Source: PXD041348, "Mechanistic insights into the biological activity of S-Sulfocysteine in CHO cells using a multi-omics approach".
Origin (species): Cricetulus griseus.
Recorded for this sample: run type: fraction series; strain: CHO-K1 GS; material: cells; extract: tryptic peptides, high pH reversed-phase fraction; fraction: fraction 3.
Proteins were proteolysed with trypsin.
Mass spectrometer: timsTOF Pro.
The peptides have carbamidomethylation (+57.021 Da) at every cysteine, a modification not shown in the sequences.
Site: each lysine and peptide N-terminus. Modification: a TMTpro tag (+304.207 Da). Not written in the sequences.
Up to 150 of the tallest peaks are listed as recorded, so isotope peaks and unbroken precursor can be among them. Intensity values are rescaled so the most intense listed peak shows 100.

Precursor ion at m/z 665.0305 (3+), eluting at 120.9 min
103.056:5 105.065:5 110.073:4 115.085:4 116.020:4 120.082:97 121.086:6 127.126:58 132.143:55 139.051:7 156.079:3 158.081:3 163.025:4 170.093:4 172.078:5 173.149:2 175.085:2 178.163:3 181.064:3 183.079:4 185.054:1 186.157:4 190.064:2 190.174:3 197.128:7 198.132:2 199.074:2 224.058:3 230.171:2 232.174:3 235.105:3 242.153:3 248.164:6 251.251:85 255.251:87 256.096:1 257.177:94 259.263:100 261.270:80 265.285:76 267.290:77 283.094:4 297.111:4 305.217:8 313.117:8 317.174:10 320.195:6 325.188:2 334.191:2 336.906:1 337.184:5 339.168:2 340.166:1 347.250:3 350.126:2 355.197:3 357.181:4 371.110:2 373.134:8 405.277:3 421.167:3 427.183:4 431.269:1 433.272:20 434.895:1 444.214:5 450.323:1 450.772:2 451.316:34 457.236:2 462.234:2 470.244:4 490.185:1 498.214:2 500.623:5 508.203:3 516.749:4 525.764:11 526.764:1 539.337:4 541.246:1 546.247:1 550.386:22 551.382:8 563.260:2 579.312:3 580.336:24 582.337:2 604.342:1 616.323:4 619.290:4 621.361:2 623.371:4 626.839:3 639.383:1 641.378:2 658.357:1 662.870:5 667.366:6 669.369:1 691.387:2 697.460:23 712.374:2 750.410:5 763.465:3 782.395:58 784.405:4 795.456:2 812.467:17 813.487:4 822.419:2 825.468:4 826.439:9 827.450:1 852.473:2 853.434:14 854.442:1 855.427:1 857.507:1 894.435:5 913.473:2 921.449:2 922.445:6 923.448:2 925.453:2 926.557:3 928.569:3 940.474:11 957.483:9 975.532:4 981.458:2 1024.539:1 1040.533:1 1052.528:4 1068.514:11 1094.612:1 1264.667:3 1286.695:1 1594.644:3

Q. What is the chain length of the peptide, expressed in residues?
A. 12 residues in total.

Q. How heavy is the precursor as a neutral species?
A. The neutral mass is 1992.070 Da, from (m/z − 1.00728) × 3.

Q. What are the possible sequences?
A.
1. QFSDASQLDFVK (confident)

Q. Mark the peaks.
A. imm. F = 120.082, imm. F+i = 121.086, reporter = 127.126, reporter = 132.143, a1 = 405.277, int(FSDA) = 421.167, b1 = 433.272, y1 = 451.316, y2 = 550.386, b2 = 580.336, a3 = 639.383, b3 = 667.366, y3 = 697.460, b4 = 782.395, y4-NH3 = 795.456, y4 = 812.467, b5 = 853.434, b5+i = 854.442, b6-H2O = 922.445, b6-H2O+i = 923.448, b6 = 940.474, a7 = 1040.533, b7 = 1068.514

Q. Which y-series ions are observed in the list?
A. y1, y2, y3 and y4.